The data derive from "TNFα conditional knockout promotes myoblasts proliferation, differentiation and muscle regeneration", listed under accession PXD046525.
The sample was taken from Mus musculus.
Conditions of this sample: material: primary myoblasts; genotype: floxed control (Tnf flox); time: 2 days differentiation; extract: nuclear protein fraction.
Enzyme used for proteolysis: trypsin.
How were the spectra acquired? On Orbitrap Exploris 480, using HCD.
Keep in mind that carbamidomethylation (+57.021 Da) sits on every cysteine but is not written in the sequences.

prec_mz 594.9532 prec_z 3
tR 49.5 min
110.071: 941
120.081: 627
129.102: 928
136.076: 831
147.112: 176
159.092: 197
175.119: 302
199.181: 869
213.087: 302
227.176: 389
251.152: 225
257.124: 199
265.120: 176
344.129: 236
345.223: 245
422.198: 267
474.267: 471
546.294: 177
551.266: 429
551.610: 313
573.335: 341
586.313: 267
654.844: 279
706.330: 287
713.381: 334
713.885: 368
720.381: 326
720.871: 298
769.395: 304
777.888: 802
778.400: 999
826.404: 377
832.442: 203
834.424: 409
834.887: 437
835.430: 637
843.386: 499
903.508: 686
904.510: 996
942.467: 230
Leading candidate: MPDMGPVLVHCSAGVGR (very high, 99%)
Explained intensity: 25%
Source protein: Receptor-type tyrosine-protein phosphatase gamma (Ptprg, Q05909)
Residues: 1047-1063
Taxon: Mus musculus
Residues the ladder does not order: G5-L8, S12-G16
Fragment ions:
- y1 +R, 175.12
- y6, 546.29
- y7 +C, 706.33
- y8 +H, 843.39
- y8 2+, 422.20
- y9 +V, 942.47
- y13 2+, 654.84
- y15 2+ +DM, 777.89
- y16 2+ +P, 826.40
- b3 +MPD, 344.13
- immonium H, 110.07
Likely co-fragmented peptide: NKEQGTYEDFVEGLR (3+, m/z 595.62): y3 345.22, y4 474.27, y5 573.34, y7 835.43